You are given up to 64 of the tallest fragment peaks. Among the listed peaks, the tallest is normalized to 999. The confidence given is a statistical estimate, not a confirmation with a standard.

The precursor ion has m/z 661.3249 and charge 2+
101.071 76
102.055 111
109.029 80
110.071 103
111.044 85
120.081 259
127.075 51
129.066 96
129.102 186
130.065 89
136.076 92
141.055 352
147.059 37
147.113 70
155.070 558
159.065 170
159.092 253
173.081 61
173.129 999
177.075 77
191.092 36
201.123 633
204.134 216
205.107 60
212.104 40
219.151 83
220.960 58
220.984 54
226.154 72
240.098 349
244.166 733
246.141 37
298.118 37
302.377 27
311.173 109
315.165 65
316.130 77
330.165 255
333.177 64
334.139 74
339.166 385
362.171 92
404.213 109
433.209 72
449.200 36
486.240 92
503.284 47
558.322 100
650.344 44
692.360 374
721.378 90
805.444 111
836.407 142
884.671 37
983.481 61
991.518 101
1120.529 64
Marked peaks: 147.113: y1 +K; 204.134: y2 +G; 333.177: y3 +E; 404.213: y4 +A; 503.284: y5 +V; 650.344: y6 +F; 721.378: y7 +A; 836.407: y8 +D; 983.481: y9 +F; 240.098: b2 +(pyro)-QQ; 339.166: b3 +V; 486.240: b4 +F; 129.102: y1-H2O; 315.165: y3-H2O; 212.104: a2; 311.173: a3; 334.139: FDA internal; 362.171: VFD internal; 433.209: VFDA internal; 101.071: imm. Q; 102.055: imm. E; 120.081: imm. F
Proposed peptides: {"(pyro)-QQVFDAFVAEGK": "firm"}
Modifications: cyclisation to pyroglutamate on the N-terminus
Molecular formula: C61H88N14O19
Calculated monoisotopic mass: 1320.6350 Da
Precursor error: +0.2 ppm
Share of listed intensity explained: 31%
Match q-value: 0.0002
Precursor neutral mass: 1320.635 Da

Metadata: The peptides come from proteins digested with trypsin. The instrument used was Orbitrap Fusion. Where isotope peaks gave a fragment's charge, it was converted to its singly charged m/z.